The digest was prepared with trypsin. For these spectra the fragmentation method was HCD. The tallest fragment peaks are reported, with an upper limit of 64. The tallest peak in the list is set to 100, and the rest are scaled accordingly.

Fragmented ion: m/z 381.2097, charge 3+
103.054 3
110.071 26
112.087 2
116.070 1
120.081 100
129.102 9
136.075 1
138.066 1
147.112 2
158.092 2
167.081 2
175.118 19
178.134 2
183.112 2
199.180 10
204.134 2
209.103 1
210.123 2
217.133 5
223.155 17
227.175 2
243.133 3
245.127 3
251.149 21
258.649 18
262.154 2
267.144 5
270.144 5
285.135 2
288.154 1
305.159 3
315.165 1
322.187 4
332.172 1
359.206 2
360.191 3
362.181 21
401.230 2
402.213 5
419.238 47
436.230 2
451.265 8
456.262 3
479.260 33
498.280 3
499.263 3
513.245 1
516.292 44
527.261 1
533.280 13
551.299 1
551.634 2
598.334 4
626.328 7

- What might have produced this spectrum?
  HIEVFPPFR
Chance of being right: 0.99

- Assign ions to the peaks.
  imm. H	110.071
imm. R-NH3	112.087
imm. F	120.081
y1-NH3	158.092
y1	175.118
y3(2+)	210.123
internal-FP-CO	217.133
a2	223.155
internal-IE	243.133
internal-FP	245.127
b2	251.149
y4(2+)	258.649
y2-NH3	305.159
y2	322.187
b3-H2O	362.181
y3-H2O	401.230
y3-NH3	402.213
y3	419.238
a4	451.265
b4	479.260
y4-H2O	498.280
y4-NH3	499.263
y4	516.292
a5	598.334
b5	626.328

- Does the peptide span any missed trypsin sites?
  Count: 0.

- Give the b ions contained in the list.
  b2, b4 and b5.